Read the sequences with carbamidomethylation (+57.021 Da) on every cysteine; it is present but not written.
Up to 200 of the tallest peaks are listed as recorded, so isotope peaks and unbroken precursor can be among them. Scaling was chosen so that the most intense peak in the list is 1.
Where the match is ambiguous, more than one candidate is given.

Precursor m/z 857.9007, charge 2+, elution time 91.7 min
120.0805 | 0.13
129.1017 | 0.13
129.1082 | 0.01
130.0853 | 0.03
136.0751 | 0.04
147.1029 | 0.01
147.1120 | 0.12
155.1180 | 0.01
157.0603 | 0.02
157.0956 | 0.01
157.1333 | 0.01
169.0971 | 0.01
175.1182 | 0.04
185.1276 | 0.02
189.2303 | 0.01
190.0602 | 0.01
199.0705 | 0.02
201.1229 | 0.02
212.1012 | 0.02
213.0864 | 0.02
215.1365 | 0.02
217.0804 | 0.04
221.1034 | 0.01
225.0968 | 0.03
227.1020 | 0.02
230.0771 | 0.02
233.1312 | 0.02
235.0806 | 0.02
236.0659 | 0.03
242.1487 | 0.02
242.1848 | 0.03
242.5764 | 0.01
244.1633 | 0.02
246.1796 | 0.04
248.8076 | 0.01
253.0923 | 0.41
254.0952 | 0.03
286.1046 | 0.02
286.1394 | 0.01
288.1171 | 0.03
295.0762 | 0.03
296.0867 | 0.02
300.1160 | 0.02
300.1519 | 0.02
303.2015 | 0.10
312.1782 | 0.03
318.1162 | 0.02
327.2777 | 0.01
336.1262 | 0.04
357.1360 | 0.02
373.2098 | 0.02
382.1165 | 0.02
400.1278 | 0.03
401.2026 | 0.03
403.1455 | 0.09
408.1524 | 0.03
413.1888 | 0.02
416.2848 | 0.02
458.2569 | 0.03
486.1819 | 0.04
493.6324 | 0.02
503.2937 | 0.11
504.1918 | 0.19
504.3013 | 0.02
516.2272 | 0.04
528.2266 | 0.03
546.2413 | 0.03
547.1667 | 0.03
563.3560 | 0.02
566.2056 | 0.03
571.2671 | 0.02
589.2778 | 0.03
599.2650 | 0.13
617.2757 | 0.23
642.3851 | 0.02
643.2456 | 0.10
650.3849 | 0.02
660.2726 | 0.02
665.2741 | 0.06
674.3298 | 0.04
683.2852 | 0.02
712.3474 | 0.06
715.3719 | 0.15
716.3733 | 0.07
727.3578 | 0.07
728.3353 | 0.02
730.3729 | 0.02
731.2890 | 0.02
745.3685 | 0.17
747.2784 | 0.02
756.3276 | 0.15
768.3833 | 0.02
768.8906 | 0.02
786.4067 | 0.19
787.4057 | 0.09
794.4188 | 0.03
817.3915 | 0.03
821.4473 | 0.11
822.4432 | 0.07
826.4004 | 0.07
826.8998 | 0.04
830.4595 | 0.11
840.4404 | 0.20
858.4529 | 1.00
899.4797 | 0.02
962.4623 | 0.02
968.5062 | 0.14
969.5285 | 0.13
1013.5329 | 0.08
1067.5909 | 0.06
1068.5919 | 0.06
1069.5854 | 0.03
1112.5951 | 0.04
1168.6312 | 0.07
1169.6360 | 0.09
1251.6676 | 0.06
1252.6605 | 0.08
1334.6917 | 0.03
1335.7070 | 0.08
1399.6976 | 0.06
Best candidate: DHM[Oxidation]M[Oxidation]TVFGNSFLGVK
ID confidence: firm
PTMs: oxidation on M3 and oxidation on M4; Chemical formula: C75H115N19O23S2; Error: +0.8 ppm
Marked peaks:
immonium F 120.0805
y1-H2O+ 129.1017
y1-NH3+ 130.0853
y1+ 147.1120
a2+ 225.0968
b2-H2O+ 235.0806
y2+ 246.1796
b2+ 253.0923
b2+ isotope 254.0952
y3+ 303.2015
b3-CH4SO+ 336.1262
b3-H2O+ 382.1165
b3+ 400.1278
y4+ 416.2848
b4+ 547.1667
y5+ 563.3560
y6+ 650.3849
b6+ 747.2784
y8+ 821.4473
y8+ isotope 822.4432
y9+ 968.5062
y10+ 1067.5909
y10+ isotope 1068.5919
y11+ 1168.6312
y11+ isotope 1169.6360
y12-CH4SO+ 1251.6676
y12-CH4SO+ isotope 1252.6605

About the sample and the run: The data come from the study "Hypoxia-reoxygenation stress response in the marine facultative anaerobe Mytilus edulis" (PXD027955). The sample is from Mytilus edulis. Recorded for this sample: material: digestive gland mitochondria; extract: phosphoprotein enrichment; treatment: hypoxia-reoxygenation (10 min anoxia, 15 min reoxygenation). Proteolysis: trypsin. Note that the instrument was Q Exactive.